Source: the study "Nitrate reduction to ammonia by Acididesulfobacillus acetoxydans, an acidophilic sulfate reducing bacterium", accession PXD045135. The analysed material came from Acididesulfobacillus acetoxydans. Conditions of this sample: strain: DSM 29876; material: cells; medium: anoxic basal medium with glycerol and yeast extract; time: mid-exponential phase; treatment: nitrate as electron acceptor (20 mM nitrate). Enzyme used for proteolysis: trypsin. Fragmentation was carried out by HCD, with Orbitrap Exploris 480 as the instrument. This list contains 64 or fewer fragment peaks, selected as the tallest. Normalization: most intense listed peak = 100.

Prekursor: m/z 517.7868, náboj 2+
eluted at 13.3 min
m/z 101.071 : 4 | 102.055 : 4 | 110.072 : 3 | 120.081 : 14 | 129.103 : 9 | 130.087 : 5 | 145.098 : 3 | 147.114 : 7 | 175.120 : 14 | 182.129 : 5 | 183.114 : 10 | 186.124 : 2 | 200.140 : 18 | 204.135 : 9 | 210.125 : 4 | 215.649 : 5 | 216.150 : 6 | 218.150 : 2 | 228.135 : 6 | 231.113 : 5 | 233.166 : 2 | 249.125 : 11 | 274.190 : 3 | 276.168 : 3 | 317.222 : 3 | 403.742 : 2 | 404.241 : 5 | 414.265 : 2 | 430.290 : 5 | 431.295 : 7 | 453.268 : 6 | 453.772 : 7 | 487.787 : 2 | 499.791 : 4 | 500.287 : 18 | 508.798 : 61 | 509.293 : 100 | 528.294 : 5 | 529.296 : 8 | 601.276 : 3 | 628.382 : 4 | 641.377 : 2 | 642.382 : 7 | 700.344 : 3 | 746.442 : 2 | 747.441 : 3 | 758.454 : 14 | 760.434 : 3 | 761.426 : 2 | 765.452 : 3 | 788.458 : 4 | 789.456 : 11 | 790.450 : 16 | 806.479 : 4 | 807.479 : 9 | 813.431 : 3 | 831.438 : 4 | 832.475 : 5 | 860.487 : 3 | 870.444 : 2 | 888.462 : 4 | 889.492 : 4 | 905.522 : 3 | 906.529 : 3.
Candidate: EFGERVLGK (99%)
Chemical formula: C46H75N13O14; Calculated mass: 1033.5556 Da; Share of listed intensity explained: 20%; Bond coverage: 5 of 8; Protein's organism: Acididesulfobacillus acetoxydans; Observed mass: 1033.559 Da
Peaks accounted for: 147.114 y1; 204.135 y2; 317.222 y3; 758.454 y7; 905.522 y8; 453.268 y8++; 831.438 b7; 888.462 b8; 129.103 y1-H2O; 130.087 y1-NH3; 186.124 y2-H2O; 601.276 b5-H2O; 700.344 b6-H2O; 813.431 b7-H2O; 870.444 b8-H2O; 102.055 a1; 249.125 a2; 120.081 F immonium